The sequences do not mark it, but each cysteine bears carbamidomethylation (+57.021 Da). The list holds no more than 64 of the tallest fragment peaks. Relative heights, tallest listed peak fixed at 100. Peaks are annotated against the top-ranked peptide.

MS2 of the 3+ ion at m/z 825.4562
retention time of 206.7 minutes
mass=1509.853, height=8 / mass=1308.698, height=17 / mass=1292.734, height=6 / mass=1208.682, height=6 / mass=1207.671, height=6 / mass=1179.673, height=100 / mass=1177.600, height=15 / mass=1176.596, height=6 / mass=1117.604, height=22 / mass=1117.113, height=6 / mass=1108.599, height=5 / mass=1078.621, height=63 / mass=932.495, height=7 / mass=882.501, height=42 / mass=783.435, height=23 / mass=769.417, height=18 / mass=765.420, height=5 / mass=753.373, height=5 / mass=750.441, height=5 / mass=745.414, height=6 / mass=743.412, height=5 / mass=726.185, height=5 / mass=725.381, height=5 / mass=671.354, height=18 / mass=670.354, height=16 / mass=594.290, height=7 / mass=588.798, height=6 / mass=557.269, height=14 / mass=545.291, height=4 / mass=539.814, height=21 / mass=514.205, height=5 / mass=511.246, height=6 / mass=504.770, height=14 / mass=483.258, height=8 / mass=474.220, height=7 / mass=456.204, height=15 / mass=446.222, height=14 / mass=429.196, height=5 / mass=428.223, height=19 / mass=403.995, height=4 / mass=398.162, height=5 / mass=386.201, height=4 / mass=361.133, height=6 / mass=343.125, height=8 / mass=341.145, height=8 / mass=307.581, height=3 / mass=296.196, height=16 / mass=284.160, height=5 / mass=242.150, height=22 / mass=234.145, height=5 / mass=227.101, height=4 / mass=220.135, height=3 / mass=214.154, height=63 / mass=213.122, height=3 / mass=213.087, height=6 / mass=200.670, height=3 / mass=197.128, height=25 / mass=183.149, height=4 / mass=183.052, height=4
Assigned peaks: 234.145 [y2], 428.223 [y4], 557.269 [y5], 670.354 [y6], 783.435 [y7], 882.501 [y8], 1078.621 [y10], 539.814 [y10^2+], 1207.671 [y11], 1308.698 [y12], 1117.113 [y21^2+], 242.150 [b2], 765.420 [y7-H2O], 1108.599 [y21-NH3^2+], 214.154 [a2], 197.128 [internal-PV], 227.101 [internal-PE], 296.196 [internal-PVV], 341.145 [internal-PEN], 386.201 [internal-NGLT], 1208.682 [y11 isotope]
Proposed sequence: QIPENGLTLSLTEPVVILEGHSK
Estimated confidence: 90%
Chemical formula: C110H184N28O36 | Mass error: +1.6 ppm | Backbone bonds with an ion: 10 of 22 | Source protein: Coronin-1C (CORO1C, Q9ULV4) | Species: Homo sapiens | Measured neutral mass: 2473.347 Da

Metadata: Organism(s): Homo sapiens. Conditions of this sample: strain: K562; treatment: none (nuclear proteome); extract: nuclear extract, FASP digest; method: label-free, SAX fractionation; fraction: SAX pH 5. Fragmentation method: HCD.